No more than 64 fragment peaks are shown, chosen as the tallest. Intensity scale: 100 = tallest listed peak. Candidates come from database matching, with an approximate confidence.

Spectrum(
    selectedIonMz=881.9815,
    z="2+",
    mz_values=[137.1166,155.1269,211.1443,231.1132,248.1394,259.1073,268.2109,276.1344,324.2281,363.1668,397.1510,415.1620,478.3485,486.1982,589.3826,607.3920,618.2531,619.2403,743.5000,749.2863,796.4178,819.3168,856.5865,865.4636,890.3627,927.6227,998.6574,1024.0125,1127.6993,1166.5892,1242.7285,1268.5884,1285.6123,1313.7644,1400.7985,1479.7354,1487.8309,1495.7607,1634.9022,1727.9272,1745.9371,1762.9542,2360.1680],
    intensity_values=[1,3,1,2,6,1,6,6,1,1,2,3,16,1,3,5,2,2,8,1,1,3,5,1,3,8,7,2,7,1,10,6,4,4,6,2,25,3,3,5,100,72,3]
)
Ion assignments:
- 137.1166: y1-H2O
- 155.1269: y1
- 211.1443: PI internal
- 248.1394: a2
- 259.1073: b2-NH3
- 268.2109: y2
- 276.1344: b2
- 324.2281: PII internal
- 363.1668: b3
- 478.3485: y4
- 589.3826: y5-H2O
- 607.3920: y5
- 618.2531: b6-H2O
- 619.2403: b6-NH3
- 743.5000: y6
- 819.3168: b8-NH3
- 856.5865: y7
- 927.6227: y8
- 998.6574: y9
- 1127.6993: y10
- 1242.7285: y11
- 1268.5884: b12-NH3
- 1285.6123: b12
- 1313.7644: y12
- 1400.7985: y13
- 1487.8309: y14
- 1495.7607: b14
- 1634.9022: y15
- 1762.9542: p
Ranked matches:
1) QFSSADEAALK[Label:13C(6)15N(2)]EPIIK[Label:13C(6)15N(2)]	99%
Modifications: a heavy SILAC label on K11 and a heavy SILAC label on K16
Chemical formula: C66[13C]12H127N15[15N]4O26
Cleavages seen: 14 of 15
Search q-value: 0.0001
Source protein: Methylcrotonoyl-CoA carboxylase beta chain, mitochondrial (MCCC2, Q9HCC0)
Residues: 496-511
Organism: Homo sapiens
Measured neutral mass: 1761.948 Da
Order taken from the database: P13-I14

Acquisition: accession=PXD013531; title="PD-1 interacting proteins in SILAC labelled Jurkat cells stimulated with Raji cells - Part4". Sample source (organism): Homo sapiens. Recorded for this sample: strain: Jurkat T cells with heavy-labelled Raji B cells; material: PD-1-OST affinity-purified complexes from cell lysate; extract: Strep-Tactin affinity purification. The protease used was trypsin. The mass spectrometer was Orbitrap Fusion Lumos. Fragment peaks have been charge-reduced to 1+ wherever their charge could be determined.